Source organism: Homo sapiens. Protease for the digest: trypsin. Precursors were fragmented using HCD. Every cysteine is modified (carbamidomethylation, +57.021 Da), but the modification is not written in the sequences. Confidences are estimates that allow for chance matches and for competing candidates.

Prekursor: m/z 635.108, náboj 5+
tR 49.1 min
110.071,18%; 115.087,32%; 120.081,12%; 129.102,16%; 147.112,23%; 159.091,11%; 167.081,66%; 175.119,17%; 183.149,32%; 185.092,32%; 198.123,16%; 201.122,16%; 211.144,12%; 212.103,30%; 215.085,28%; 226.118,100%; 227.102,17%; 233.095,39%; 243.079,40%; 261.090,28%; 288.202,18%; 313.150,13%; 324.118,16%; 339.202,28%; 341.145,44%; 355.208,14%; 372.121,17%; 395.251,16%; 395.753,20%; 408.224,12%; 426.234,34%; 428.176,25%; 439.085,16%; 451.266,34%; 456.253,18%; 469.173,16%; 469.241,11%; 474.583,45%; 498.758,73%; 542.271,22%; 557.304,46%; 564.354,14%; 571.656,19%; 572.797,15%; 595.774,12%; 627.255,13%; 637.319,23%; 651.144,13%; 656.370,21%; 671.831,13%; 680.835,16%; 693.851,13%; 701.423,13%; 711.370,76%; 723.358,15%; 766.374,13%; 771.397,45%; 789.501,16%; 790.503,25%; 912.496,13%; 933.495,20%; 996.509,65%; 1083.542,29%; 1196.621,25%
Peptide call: EMEPLGWIHTQPNESPQLSPQDVTTHAK at M+1
ID confidence: 90%
Other candidates: none close
Formula: C138H212N38O46S | Share of listed intensity explained: 70% | From protein: Pre-mRNA-processing-splicing factor 8 (PRPF8, Q6P2Q9) | Taxon: Homo sapiens | Order not shown by the fragments: E1-M2, E3-S15, P16-Q17, P20-Q21, H26-A27
Peak identities: 147.112 [y1], 355.208 [y3], 456.253 [y4], 557.304 [y5], 656.370 [y6], 771.397 [y7], 996.509 [y9], 498.758 [y9++], 1083.542 [y10], 542.271 [y10++], 1196.621 [y11], 711.370 [y13++], 474.583 [y13+++], 261.090 [b2], 129.102 [y1-H2O], 201.122 [y2-NH3], 243.079 [b2-H2O], 372.121 [b3-H2O], 469.173 [b4-H2O], 233.095 [a2], 167.081 [SP-H2O internal], 183.149 [PL-CO internal], 185.092 [SP internal], 198.123 [QP-CO internal], 211.144 [PL internal], 212.103 [PN internal], 226.118 [QP internal], 227.102 [EP internal], 313.150 [SPQ internal], 339.202 [PQL internal], 341.145 [PNE internal], 426.234 [SPQL internal], 428.176 [PNES internal], 110.071 [Imm-H], 159.091 [Imm-W]